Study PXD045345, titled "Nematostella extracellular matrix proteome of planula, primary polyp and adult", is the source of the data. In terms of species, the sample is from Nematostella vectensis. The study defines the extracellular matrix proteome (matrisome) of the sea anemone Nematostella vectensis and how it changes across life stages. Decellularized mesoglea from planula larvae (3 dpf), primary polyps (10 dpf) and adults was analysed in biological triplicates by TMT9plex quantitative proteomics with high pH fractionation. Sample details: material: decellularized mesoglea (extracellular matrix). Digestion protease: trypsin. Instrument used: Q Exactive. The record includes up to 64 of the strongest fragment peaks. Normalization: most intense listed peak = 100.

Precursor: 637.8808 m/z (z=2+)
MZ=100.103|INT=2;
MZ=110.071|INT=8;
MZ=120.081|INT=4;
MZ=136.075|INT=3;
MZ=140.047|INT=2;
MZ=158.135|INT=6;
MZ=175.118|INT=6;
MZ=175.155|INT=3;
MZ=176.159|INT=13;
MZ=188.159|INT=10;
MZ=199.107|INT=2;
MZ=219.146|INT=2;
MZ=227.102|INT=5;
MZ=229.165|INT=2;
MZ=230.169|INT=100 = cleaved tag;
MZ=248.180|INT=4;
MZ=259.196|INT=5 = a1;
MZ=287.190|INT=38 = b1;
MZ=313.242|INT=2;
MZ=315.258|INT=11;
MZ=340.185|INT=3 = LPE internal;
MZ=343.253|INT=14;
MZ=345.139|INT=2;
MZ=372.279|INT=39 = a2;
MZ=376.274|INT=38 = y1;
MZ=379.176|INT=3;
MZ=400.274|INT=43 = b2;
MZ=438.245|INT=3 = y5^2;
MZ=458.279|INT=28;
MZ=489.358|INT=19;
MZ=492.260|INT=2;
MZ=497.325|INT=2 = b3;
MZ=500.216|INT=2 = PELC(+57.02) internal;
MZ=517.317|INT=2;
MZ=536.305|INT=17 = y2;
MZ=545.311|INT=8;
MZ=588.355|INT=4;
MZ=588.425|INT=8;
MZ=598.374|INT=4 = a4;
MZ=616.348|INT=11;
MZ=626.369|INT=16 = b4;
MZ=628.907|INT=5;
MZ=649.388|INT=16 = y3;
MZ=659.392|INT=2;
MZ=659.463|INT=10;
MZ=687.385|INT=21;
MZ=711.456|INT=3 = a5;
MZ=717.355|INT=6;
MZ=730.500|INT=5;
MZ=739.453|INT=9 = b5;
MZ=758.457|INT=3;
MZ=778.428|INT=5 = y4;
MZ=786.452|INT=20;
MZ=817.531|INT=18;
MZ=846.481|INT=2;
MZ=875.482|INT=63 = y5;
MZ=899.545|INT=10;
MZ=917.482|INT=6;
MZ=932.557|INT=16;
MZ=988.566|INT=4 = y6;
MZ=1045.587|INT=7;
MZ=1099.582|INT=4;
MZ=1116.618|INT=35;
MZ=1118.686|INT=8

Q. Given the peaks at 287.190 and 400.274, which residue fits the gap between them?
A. That is a gap of 113.084, so it matches leucine or isoleucine (L/I) (residue mass 113.084).

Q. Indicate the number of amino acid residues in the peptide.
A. Residues: 7.

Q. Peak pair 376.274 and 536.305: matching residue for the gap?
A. Delta = 160.031; match: cysteine (C) with carbamidomethylation (residue mass 160.031).

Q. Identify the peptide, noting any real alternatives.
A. (+229.16)-GLPELC(+57.02)K(+229.16) [confident]